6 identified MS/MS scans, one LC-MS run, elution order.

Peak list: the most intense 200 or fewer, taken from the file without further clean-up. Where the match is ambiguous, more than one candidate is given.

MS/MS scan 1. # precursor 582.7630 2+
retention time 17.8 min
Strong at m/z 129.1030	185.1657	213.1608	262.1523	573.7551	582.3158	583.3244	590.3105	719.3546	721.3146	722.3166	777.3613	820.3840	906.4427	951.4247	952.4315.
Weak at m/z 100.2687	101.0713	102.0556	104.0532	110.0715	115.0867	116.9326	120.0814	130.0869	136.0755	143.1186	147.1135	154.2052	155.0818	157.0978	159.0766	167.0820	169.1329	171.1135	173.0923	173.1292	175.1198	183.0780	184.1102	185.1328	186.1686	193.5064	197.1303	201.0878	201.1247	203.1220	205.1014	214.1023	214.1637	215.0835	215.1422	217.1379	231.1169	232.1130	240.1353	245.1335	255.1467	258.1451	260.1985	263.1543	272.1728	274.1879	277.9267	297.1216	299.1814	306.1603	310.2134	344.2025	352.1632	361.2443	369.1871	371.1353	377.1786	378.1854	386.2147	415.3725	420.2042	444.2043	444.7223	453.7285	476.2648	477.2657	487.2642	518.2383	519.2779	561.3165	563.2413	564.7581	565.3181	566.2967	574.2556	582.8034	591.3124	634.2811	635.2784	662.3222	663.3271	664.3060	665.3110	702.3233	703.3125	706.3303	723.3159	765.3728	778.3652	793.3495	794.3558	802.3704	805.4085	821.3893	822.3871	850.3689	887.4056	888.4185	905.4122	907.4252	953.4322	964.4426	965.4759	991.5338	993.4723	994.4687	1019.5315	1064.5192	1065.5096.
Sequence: EAGGMEAVNMR (prob. 99%)
Precursor mass error: +4.4 ppm
Observed mass: 1163.511 Da
Fragment annotation: 102.06 [a1]; 104.05 [M immonium]; 173.09 [a2]; 175.12 [y1]; 183.08 [b2-18]; 201.09 [b2]; 297.12 [b4-18]; 306.16 [y2]; 420.20 [y3]; 518.24 [y10^2]; 519.28 [y4]; 573.76 [precursor-18^2]; 574.26 [precursor-18^2 13C]; 590.31 [y5]; 591.31 [y5 13C]; 702.32 [y6-17]; 719.35 [y6]; 907.43 [y8]; 964.44 [y9]

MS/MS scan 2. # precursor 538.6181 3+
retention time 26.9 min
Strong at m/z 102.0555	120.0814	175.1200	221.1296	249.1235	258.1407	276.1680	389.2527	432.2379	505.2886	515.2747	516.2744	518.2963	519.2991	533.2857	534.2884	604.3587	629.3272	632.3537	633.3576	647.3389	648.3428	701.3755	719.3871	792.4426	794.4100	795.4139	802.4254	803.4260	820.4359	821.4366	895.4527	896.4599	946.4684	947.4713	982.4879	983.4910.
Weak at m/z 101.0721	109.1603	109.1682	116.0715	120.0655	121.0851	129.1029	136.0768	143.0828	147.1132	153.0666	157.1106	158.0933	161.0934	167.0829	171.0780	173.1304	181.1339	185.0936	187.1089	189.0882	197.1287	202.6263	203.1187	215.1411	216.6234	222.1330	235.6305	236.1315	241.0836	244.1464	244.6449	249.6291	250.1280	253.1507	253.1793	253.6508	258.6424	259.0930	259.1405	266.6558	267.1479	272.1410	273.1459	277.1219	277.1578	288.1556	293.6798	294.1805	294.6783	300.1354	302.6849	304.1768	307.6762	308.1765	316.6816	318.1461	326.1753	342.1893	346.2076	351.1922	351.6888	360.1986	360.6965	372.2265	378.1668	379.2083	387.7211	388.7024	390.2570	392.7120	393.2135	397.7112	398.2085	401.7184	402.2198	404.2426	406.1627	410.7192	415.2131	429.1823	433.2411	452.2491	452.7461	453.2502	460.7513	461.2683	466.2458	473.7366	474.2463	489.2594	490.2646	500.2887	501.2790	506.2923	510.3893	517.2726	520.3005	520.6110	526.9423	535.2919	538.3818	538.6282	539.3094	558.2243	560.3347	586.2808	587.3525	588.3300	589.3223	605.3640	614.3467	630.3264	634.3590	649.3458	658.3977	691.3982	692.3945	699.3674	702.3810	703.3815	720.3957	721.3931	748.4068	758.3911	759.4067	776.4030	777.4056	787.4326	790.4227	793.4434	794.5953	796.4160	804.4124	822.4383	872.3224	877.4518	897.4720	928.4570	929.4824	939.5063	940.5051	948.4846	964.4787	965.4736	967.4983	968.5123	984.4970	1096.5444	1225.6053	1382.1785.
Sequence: RFQTVSTFEEITR (prob. 99%)
Precursor mass error: +7.1 ppm
Observed mass: 1612.832 Da
Fragment annotation: 101.07 [Q immonium]; 102.06 [E immonium]; 120.08 [F immonium]; 121.09 [F immonium 13C]; 157.11 [y1-18]; 158.09 [y1-17]; 161.09 [internal-ST-28]; 171.08 [internal-ST-18]; 175.12 [y1]; 187.11 [internal-VS]; 189.09 [internal-ST]; 197.13 [internal-IT-18]; 215.14 [internal-IT]; 216.62 [b3^2]; 221.13 [internal-TF-28]; 222.13 [internal-TF-28 13C]; 241.08 [internal-EE-18]; 249.12 [internal-TF]; 250.13 [internal-TF 13C]; 258.14 [b4-18^2]; 258.64 [b4-18^2 13C]; 259.09 [internal-EE]; 259.14 [y2-17]; 267.15 [b4^2]; 276.17 [y2]; 277.12 [internal-FE]; 288.16 [internal-TVS]; 304.18 [b2]; 307.68 [b5-18^2]; 308.18 [b5-18^2 13C]; 316.68 [b5^2]; 351.19 [b6-18^2]; 351.69 [b6-17^2]; 360.20 [b6^2]; 360.70 [b6^2 13C]; 372.23 [y3-17]; 378.17 [internal-TFE]; 388.70 [y6-18^2]; 389.25 [y3]; 390.26 [y3 13C]; 397.71 [y6^2]; 401.72 [b7-18^2]; 402.22 [b7-18^2 13C]; 404.24 [a3]; 406.16 [internal-FEE]; 410.72 [b7^2]; 415.21 [b3-17]; 432.24 [b3]; 433.24 [b3 13C]; 500.29 [y4-18]; 505.29 [a4]; 506.29 [a4 13C]; 515.27 [b4-18]; 516.27 [b4-18 13C]; 517.27 [b4-18 13C2]; 518.30 [y4]; 519.30 [y4 13C]; 520.30 [y4 13C2]; 533.29 [b4]; 534.29 [b4 13C]; 535.29 [b4 13C2]; 604.36 [a5]; 605.36 [a5 13C]; 614.35 [b5-18]; 629.33 [y5-18]; 630.33 [y5-18 13C]; 632.35 [b5]; 633.36 [b5 13C]; 634.36 [b5 13C2]; 647.34 [y5]; 648.34 [y5 13C]; 649.35 [y5 13C2]; 701.38 [b6-18]; 702.38 [b6-18 13C]; 703.38 [b6-18 13C2]; 719.39 [b6]; 720.40 [b6 13C]; 721.39 [b6 13C2]; 776.40 [y6-18]; 777.41 [y6-18 13C]; 792.44 [a7]; 793.44 [a7 13C]; 794.41 [y6]; 795.41 [y6 13C]; 796.42 [y6 13C2]; 802.43 [b7-18]; 803.43 [b7-18 13C]; 820.44 [b7]; 821.44 [b7 13C]; 822.44 [b7 13C2]; 877.45 [y7-18]; 895.45 [y7]; 896.46 [y7 13C]; 939.51 [a8]; 940.51 [a8 13C]; 964.48 [y8-18]; 965.47 [y8-18 13C]; 967.50 [b8]; 982.49 [y8]; 983.49 [y8 13C]; 984.50 [y8 13C2]; 1096.54 [b9]; 1225.61 [b10]

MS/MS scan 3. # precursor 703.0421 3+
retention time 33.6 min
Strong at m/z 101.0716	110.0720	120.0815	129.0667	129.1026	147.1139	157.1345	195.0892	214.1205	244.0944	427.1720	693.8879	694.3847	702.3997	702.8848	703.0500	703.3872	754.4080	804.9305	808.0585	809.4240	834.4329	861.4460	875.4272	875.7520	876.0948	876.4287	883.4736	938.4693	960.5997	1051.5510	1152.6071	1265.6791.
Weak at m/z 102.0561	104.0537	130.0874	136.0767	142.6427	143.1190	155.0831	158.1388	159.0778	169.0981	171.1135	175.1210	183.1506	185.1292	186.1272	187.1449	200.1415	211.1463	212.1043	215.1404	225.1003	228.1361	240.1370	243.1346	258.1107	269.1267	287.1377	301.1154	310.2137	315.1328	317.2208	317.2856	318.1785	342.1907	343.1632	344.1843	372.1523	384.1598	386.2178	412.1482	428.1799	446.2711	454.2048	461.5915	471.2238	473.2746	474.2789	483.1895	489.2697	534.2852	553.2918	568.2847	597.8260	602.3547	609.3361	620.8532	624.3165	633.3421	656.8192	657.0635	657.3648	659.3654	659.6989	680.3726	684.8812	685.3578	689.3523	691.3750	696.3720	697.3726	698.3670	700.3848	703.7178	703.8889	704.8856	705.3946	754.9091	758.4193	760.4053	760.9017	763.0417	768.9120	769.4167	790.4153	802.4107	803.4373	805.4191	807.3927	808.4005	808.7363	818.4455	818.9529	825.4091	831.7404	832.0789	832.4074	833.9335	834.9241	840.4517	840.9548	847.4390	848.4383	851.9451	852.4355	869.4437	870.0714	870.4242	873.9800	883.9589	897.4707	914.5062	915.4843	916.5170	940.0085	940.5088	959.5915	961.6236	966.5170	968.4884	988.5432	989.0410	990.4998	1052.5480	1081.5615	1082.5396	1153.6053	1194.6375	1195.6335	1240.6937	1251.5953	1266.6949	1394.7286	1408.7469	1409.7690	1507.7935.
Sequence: VNEQVQTILDAHTGPWGIK picked at isotope +1 (prob. 90%)
Observed mass: 2106.104 Da (M+1 peak)
Fragment annotation: 101.07 [Q immonium]; 102.06 [E immonium]; 110.07 [H immonium]; 129.10 [y1-18]; 130.09 [y1-17]; 147.11 [y1]; 186.13 [a2]; 214.12 [b2]; 317.22 [y3]; 343.16 [b3]; 454.20 [b4-17]; 471.22 [b4]; 597.83 [y11^2]; 657.36 [y6]; 696.37 [y13-17^2]; 758.42 [y7]; 760.41 [y14-17^2]; 760.90 [y14-17^2 13C]; 768.91 [y14^2]; 769.42 [y14^2 13C]; 802.41 [b15^2]; 818.45 [y15^2]; 818.95 [y15^2 13C]; 873.98 [y16-17^2]; 938.47 [y17-17^2]; 966.52 [y9]; 1081.56 [y10]; 1194.64 [y11]; 1195.63 [y11 13C]; 1408.75 [y13]

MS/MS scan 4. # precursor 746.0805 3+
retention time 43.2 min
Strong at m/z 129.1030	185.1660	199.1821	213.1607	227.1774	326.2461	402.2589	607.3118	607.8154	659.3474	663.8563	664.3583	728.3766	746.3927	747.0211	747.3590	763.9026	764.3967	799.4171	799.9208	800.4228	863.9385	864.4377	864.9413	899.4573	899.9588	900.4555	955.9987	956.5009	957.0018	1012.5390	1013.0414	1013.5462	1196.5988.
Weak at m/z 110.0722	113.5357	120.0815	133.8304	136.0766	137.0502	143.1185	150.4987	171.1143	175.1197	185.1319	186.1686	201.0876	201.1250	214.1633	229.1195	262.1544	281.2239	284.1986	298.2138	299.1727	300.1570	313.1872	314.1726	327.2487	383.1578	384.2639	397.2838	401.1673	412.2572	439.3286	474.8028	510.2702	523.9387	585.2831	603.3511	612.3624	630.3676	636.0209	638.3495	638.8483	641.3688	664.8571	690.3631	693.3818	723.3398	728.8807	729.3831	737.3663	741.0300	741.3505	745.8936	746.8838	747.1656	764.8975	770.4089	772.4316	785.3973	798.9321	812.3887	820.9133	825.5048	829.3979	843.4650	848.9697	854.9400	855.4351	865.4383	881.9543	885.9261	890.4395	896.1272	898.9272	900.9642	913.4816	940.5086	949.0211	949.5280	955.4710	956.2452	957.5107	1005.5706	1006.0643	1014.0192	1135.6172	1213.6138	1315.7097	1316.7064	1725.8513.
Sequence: VLILAEAAELPEEIDIDRAR (prob. 99%)
Precursor mass error: +3.8 ppm
Observed mass: 2235.220 Da
Fragment annotation: 175.12 [y1]; 185.17 [a2]; 186.17 [a2 13C]; 199.18 [internal-LI-28]; 201.09 [internal-AE]; 201.13 [internal-ID-28]; 213.16 [b2]; 214.16 [b2 13C]; 227.18 [internal-LI]; 229.12 [internal-ID]; 298.21 [internal-ILA]; 314.17 [internal-LAE]; 326.25 [b3]; 327.25 [b3 13C]; 401.17 [internal-EAAE]; 402.26 [y3]; 439.33 [b4]; 607.31 [y10^2]; 607.82 [y10^2 13C]; 612.36 [y5-18]; 630.37 [y5]; 663.86 [y11^2]; 664.36 [y11^2 13C]; 664.86 [y11^2 13C2]; 728.38 [y12^2]; 728.88 [y12^2 13C]; 729.38 [y12^2 13C2]; 763.90 [y13^2]; 799.42 [y14^2]; 799.92 [y14^2 13C]; 800.42 [y14^2 13C2]; 854.94 [y15-18^2]; 855.44 [y15-18^2 13C]; 863.94 [y15^2]; 864.44 [y15^2 13C]; 864.94 [y15^2 13C2]; 865.44 [y15^2 13C3]; 899.46 [y16^2]; 899.96 [y16^2 13C]; 900.46 [y16^2 13C2]; 900.96 [y16^2 13C3]; 956.00 [y17^2]; 956.50 [y17^2 13C]; 957.00 [y17^2 13C2]; 957.51 [y17^2 13C3]; 1012.54 [y18^2]; 1013.04 [y18^2 13C]; 1013.55 [y18^2 13C2]; 1196.60 [y10-17]; 1213.61 [y10]
Probably co-isolated: AVAGIPGGANLPLFDAIGQTPTR/3 at m/z 746.08, with 171.11 [b2]; 299.17 [b4]; 412.26 [b5]; 659.35 [y6]; 772.43 [y7]; 1315.71 [y12]

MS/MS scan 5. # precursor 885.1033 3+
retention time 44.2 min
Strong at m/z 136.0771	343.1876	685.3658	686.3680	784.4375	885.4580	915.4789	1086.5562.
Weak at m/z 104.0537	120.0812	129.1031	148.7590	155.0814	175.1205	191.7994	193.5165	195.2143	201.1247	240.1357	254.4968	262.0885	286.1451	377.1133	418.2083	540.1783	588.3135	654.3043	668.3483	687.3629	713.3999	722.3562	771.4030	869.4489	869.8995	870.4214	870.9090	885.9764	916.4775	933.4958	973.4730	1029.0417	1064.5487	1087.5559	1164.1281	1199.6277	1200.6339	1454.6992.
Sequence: EKLDDAVAMIIYDNM(+15.99)MVPGINER (prob. 90%)
Precursor mass error: +10.7 ppm
Observed mass: 2652.288 Da
Fragment annotation: 104.05 [M immonium]; 136.08 [Y immonium]; 155.08 [internal-PG]; 175.12 [y1]; 240.14 [b2-18]; 262.09 [internal-NM(+15.99)]; 286.15 [y5-17^2]; 343.19 [y6^2]; 377.11 [internal-DNM(+15.99)]; 418.21 [y3]; 540.18 [internal-YDNM(+15.99)]; 588.31 [y5]; 668.35 [y6-17]; 685.37 [y6]; 686.37 [y6 13C]; 784.44 [y7]; 915.48 [y8]; 916.48 [y8 13C]; 973.47 [b9]; 1086.56 [b10]; 1087.56 [b10 13C]

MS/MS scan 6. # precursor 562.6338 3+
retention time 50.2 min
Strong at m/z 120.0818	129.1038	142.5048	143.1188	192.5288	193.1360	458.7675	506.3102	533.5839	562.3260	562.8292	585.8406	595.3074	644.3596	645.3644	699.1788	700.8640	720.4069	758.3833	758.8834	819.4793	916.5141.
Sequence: HGELWFPVVDAFLR (prob. 90%)
Precursor mass error: +4.2 ppm
Observed mass: 1684.880 Da
Fragment annotation: 120.08 [F immonium]; 458.77 [y8^2]; 506.31 [y4]; 720.41 [y6]; 819.48 [y7]

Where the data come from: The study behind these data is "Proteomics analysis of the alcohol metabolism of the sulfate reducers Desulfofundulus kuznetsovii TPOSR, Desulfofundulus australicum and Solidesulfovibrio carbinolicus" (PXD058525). Proteolysis: trypsin. Acquisition details: instrument Orbitrap Exploris 480, fragmentation HCD.